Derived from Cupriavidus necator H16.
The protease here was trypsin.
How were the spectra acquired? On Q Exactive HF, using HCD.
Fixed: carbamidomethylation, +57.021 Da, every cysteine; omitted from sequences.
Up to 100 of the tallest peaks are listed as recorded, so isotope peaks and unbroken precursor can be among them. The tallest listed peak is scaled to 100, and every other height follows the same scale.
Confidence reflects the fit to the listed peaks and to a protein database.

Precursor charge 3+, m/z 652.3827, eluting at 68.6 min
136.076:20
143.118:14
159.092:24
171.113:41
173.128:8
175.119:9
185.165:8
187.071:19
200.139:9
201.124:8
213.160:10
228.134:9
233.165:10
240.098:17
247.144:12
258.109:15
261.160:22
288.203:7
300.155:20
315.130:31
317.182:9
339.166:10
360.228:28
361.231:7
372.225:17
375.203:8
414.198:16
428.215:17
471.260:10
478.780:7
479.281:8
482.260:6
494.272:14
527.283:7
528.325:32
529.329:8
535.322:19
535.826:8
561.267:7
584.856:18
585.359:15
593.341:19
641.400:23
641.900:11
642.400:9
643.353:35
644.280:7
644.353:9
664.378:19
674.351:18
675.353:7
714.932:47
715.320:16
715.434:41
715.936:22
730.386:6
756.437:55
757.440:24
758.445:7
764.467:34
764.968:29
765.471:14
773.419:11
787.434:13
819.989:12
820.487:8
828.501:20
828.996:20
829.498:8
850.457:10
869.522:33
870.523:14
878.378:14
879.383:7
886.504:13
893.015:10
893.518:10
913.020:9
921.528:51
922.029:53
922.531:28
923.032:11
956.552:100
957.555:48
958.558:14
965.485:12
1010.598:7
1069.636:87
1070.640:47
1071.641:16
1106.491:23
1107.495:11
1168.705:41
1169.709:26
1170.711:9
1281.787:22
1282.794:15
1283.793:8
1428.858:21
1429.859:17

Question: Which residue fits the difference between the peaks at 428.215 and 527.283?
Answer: The spacing of 99.068 matches valine (V), whose residue mass is 99.068.

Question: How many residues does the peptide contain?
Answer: Residues: 17.

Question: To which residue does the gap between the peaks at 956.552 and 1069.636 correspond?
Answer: The step is 113.084; leucine or isoleucine (L/I) has residue mass 113.084 and matches it.

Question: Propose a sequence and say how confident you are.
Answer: LGEQVFLVLSLLDRPQK - 99%

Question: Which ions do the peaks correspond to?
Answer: 143.118 -> a2+, 171.113 -> b2+, 173.128 -> int LS-CO, 185.165 -> int LV-CO, 187.071 -> int GE, 200.139 -> int QV-CO, 201.124 -> int LS, 213.160 -> int LV, 228.134 -> int QV, 233.165 -> int FL-CO, 240.098 -> int EQ-H2O, 247.144 -> int VF, 258.109 -> int EQ, 261.160 -> int FL, 300.155 -> b3+, 315.130 -> int GEQ, 360.228 -> int VFL, 361.231 -> int VFL 13C, 372.225 -> y3+, 375.203 -> int QVF, 414.198 -> int GEQV, 428.215 -> b4+, 478.780 -> y8++, 479.281 -> y8++ 13C, 527.283 -> b5+, 528.325 -> y4+, 529.329 -> y4+ 13C, 535.322 -> y9++, 535.826 -> y9++ 13C, 584.856 -> y10++, 585.359 -> y10++ 13C, 641.400 -> y11++, 641.900 -> y11++ 13C, 642.400 -> y11++ 13C2, 643.353 -> y5+, 644.353 -> y5+ 13C, 674.351 -> b6+, 675.353 -> b6+ 13C, 714.932 -> y12++, 715.434 -> y12++ 13C, 715.936 -> y12++ 13C2, 756.437 -> y6+, 757.440 -> y6+ 13C, 758.445 -> y6+ 13C2, 764.467 -> y13++, 764.968 -> y13++ 13C, 765.471 -> y13++ 13C2, 787.434 -> b7+, 819.989 -> y14-NH3++, 820.487 -> y14-NH3++ 13C, 828.501 -> y14++, 828.996 -> y14++ 13C, 829.498 -> y14++ 13C2, 869.522 -> y7+, 870.523 -> y7+ 13C, 886.504 -> b8+, 893.015 -> y15++, 893.518 -> y15++ 13C, 913.020 -> y16-NH3++, 921.528 -> y16++, 922.029 -> y16++ 13C, 922.531 -> y16++ 13C2, 923.032 -> y16++ 13C3, 956.552 -> y8+, 957.555 -> y8+ 13C, 958.558 -> y8+ 13C2, 1069.636 -> y9+, 1070.640 -> y9+ 13C, 1071.641 -> y9+ 13C2, 1168.705 -> y10+, 1169.709 -> y10+ 13C, 1170.711 -> y10+ 13C2, 1281.787 -> y11+, 1282.794 -> y11+ 13C, 1283.793 -> y11+ 13C2, 1428.858 -> y12+, 1429.859 -> y12+ 13C